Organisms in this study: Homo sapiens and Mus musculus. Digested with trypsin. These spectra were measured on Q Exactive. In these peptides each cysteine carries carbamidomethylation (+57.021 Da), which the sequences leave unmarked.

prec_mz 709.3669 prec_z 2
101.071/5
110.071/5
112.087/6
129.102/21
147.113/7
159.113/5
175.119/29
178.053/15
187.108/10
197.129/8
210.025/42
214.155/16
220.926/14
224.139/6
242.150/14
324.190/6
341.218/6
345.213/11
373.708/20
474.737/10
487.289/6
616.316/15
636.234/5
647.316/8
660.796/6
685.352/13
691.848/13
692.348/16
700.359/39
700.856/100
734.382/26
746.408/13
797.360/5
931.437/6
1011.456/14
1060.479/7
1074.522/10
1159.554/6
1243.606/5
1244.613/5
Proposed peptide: QLVESDMNGLRR 0.90
Modifications: none; Elemental formula: C57H100N20O20S; Calculated monoisotopic mass: 1416.7143 Da; Bond coverage: 5 of 11; Precursor neutral mass: 1416.719 Da
Fragment assignments: a1 at 101.071, imm R-NH3 at 112.087, y1 at 175.119, a2 at 214.155, b2-H2O at 224.139, b2 at 242.150, b3-NH3 at 324.190, b3 at 341.218, y6++ at 373.708, y8++ at 474.737, precursor-H2O++ at 700.359, precursor-NH3++ at 700.856, y6 at 746.408, y8-NH3 at 931.437, y9-NH3 at 1060.479, y10-NH3 at 1159.554, b11 at 1243.606, b11 isotope at 1244.613